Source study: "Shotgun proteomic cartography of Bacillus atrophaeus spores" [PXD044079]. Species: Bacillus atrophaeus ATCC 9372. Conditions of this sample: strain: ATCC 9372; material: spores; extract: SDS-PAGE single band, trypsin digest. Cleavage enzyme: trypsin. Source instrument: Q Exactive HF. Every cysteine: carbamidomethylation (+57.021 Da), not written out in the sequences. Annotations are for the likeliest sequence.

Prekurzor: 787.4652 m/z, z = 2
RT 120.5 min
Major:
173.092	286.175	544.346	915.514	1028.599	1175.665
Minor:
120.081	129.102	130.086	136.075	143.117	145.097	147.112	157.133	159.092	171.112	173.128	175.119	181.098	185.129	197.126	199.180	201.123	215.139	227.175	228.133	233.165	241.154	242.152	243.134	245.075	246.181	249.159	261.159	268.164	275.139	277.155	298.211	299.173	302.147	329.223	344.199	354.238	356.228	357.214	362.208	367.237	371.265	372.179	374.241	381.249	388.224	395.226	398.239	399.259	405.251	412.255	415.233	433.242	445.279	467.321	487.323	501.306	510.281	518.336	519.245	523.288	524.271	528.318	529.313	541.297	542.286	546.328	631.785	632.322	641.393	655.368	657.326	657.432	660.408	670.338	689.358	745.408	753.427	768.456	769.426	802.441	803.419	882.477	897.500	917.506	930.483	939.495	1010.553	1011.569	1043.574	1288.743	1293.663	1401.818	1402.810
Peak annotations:
ion	m/z
y1 +K	147.112
y2 +V	246.181
y3 +Q	374.241
y4 +L	487.323
y5 +G	544.346
y6 +L	657.432
y8 +EE	915.514
y9 +L	1028.599
y10 +F	1175.665
y11 +L	1288.743
b2 +TA	173.092
b3 +L	286.175
b4 +L	399.259
b5 +F	546.328
y1-H2O	129.102
y1-NH3	130.086
y3-H2O	356.228
y3-NH3	357.214
y7-H2O	768.456
y8-H2O	897.500
y9-NH3	1011.569
b3-H2O	268.164
b4-H2O	381.249
b5-H2O	528.318
a2	145.097
a4	371.265
a5	518.336
int(LG-CO)	143.117
int(AL-CO)	157.133
int(LG)	171.112
int(AL)	185.129
int(LL-CO)	199.180
int(LE-CO)	215.139
int(LL)	227.175
int(QV)	228.133
int(LF-CO)	233.165
int(LE)	243.134
int(LF)	261.159
int(ALL)	298.211
int(GLQ)	299.173
int(LEE)	372.179
int(GLQV)	398.239
int(LGLQ)	412.255
int(ALLF)	445.279
int(FLEE)	519.245
imm. F	120.081
Ranking:
- TALLFLEELGLQVK 99%
Modifications: none
Monoisotopic mass: 1572.9127 Da
Precursor error: +2.0 ppm
Intensity explained: 78%
Species: Bacillus atrophaeus
Order not shown by the fragments: T1-A2